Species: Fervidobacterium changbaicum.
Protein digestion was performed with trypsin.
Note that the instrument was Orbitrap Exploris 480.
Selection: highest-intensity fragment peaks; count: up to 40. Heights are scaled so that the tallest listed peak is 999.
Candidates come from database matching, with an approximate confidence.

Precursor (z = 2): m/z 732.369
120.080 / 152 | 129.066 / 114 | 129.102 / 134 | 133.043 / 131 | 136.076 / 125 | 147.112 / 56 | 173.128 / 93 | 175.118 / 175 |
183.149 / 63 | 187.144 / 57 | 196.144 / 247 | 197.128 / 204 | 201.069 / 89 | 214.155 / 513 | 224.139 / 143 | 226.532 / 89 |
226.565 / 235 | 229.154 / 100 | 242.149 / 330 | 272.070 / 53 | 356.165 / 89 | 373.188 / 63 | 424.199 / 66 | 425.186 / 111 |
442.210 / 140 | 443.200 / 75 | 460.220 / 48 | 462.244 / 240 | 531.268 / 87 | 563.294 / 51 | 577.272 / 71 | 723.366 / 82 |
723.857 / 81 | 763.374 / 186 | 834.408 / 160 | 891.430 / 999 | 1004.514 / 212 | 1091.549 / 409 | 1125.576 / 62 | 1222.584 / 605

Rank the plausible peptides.
QIMSIGASVDWTR
Reliability: high

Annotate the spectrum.
129.07: internal GA, 175.12: y1, 214.16: a2, 224.14: b2-H2O, 242.15: b2, 356.17: b3-NH3, 373.19: b3, 442.21: b4-H2O, 443.20: b4-NH3, 460.22: b4, 462.24: y3, 577.27: y4, 723.37: precursor-H2O(2+), 723.86: precursor-NH3(2+), 763.37: y6, 834.41: y7, 891.43: y8, 1004.51: y9, 1091.55: y10, 1222.58: y11

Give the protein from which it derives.
Valine--tRNA ligase (valS, A0ABX5QU96), residues 127 to 139.

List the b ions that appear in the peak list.
b2, b3 and b4.

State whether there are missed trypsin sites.
Missed sites: 0.